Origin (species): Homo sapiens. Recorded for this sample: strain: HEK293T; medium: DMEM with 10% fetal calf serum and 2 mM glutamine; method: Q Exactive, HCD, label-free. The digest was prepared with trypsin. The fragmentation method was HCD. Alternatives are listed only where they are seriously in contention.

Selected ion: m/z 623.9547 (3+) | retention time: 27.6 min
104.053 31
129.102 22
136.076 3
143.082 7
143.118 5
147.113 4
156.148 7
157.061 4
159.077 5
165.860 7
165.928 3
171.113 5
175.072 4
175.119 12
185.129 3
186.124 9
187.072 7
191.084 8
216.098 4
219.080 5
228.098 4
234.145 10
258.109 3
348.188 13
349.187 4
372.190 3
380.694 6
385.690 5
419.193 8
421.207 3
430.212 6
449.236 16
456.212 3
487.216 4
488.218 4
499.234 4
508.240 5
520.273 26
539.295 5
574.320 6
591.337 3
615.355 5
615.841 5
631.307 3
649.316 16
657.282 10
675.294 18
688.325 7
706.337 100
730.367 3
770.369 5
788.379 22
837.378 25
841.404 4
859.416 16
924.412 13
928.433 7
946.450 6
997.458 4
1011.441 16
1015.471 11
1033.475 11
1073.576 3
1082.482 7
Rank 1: GKGEDSTLASSMGEATNSK, very high
PTMs: none
Molecular formula: C73H124N22O33S
Calculated monoisotopic mass: 1868.8422 Da
Share of listed intensity explained: 83%
Protein's organism: Homo sapiens
Neutral mass: 1868.842 Da
Order not shown by the fragments: G1-K2, G3-E4, S6-T7
Fragment matches: imm. M at 104.05; y1-18 at 129.10; y1 at 147.11; int. SS-18 at 157.06; int. AS at 159.08; int. SS at 175.07; int. LA at 185.13; b2 at 186.12; int. GE at 187.07; int. SM-28 at 191.08; int. TN at 216.10; int. SM at 219.08; y2 at 234.15; int. GEA at 258.11; y3 at 348.19; b4 at 372.19; b8-18^2+ at 385.69; y8^2+ at 419.19; b9-18^2+ at 421.21; b9^2+ at 430.21; y4 at 449.24; b5 at 487.22; b11-18^2+ at 508.24; y5 at 520.27; y6-18 at 631.31; y6 at 649.32; b7-18 at 657.28; b7 at 675.29; y7-18 at 688.33; y7 at 706.34; b8-18 at 770.37; b8 at 788.38; y8 at 837.38; b9-18 at 841.40; b9 at 859.42; y9 at 924.41; b10-18 at 928.43; b10 at 946.45; y10 at 1011.44; b11-18 at 1015.47; b11 at 1033.48; y11 at 1082.48